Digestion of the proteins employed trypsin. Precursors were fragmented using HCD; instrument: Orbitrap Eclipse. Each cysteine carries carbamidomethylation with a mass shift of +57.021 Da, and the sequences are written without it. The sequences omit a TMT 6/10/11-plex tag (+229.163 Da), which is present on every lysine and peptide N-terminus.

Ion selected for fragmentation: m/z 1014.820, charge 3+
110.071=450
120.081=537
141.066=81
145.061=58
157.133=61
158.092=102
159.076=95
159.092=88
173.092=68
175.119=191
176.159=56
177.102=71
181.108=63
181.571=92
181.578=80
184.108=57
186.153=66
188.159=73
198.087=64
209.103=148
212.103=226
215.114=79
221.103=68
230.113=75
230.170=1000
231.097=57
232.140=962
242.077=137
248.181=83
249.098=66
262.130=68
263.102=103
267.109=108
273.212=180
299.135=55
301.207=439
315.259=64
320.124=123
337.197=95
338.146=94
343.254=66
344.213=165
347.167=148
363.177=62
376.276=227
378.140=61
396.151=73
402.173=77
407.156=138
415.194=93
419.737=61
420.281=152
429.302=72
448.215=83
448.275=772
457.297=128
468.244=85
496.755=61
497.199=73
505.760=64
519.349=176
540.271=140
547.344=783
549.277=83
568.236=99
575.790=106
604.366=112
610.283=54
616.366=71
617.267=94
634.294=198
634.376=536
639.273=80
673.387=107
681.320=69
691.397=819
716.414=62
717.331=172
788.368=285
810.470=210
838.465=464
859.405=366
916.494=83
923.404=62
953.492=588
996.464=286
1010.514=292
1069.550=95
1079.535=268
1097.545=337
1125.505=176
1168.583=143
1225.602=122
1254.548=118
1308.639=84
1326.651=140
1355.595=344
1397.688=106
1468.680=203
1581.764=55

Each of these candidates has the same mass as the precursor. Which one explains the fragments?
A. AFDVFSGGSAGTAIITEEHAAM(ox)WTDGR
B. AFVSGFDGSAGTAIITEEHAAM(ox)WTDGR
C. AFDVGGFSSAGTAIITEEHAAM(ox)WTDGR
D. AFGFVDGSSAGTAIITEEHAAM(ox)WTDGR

The answer is B. The b and y ions that match come to 15 for A, 19 for B, 14 for C and 14 for D.

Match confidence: 0.99
Labelled peaks:
175.12 → y1
232.14 → y2
347.17 → y3
448.22 → y4
634.29 → y5
923.40 → y8
301.21 → b1
448.28 → b2
547.34 → b3
634.38 → b4
691.40 → b5
838.47 → b6
953.49 → b7
1010.51 → b8
1097.55 → b9
1168.58 → b10
1225.60 → b11
1326.65 → b12
1397.69 → b13
158.09 → y1-NH3
215.11 → y2-NH3
617.27 → y5-NH3
717.33 → y6-CH4SO
788.37 → y7-CH4SO
859.41 → y8-CH4SO
996.46 → y9-CH4SO
1125.51 → y10-CH4SO
1254.55 → y11-CH4SO
1355.60 → y12-CH4SO
1468.68 → y13-CH4SO
1581.76 → y14-CH4SO
616.37 → b4-H2O
673.39 → b5-H2O
1079.54 → b9-H2O
1308.64 → b12-H2O
273.21 → a1
420.28 → a2
519.35 → a3
810.47 → a6
1069.55 → a9
141.07 → SA-H2O internal
145.06 → SG internal
159.08 → SA internal
173.09 → TA internal
181.11 → HA-CO internal
209.10 → HA internal
212.10 → AGT-H2O internal
230.11 → AGT internal
231.10 → TE internal
249.10 → EH-H2O internal
263.10 → FD internal
267.11 → EH internal
320.12 → GFD internal
338.15 → EHA internal
378.14 → EEH-H2O internal
396.15 → EEH internal
407.16 → SGFD internal
497.20 → TEEH internal
110.07 → Imm-H
120.08 → Imm-F
159.09 → Imm-W
230.17 → intact tag